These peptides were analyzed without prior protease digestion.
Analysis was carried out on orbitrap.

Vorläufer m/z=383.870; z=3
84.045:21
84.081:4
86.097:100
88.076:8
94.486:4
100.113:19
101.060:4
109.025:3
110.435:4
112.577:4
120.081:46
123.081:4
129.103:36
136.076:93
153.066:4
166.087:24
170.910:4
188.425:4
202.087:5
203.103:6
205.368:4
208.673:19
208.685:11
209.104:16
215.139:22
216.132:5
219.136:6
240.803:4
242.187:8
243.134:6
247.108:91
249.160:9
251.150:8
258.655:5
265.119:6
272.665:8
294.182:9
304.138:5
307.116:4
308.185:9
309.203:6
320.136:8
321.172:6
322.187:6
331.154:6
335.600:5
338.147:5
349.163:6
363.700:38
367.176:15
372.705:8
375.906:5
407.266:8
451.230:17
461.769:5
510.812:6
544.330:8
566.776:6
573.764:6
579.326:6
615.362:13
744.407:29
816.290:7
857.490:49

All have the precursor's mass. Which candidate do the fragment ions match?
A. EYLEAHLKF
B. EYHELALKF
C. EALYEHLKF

The answer is A, EYLEAHLKF.

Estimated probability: 99%
Peak labels: {"84.045": "immonium E-H2O", "84.081": "immonium K-NH3", "86.097": "immonium L/I", "120.081": "immonium F", "136.076": "immonium Y", "166.087": "y1", "209.104": "internal AH", "215.139": "internal LE-CO", "242.187": "internal LK", "243.134": "internal LE", "251.150": "internal HL", "265.119": "a2", "272.665": "y4++", "294.182": "y2", "308.185": "y5++", "320.136": "internal EAH-H2O", "322.187": "internal AHL", "338.147": "internal EAH", "363.700": "y6-H2O++", "372.705": "y6++", "407.266": "y3", "451.230": "internal LEAH", "544.330": "y4", "615.362": "y5", "744.407": "y6", "857.490": "y7"}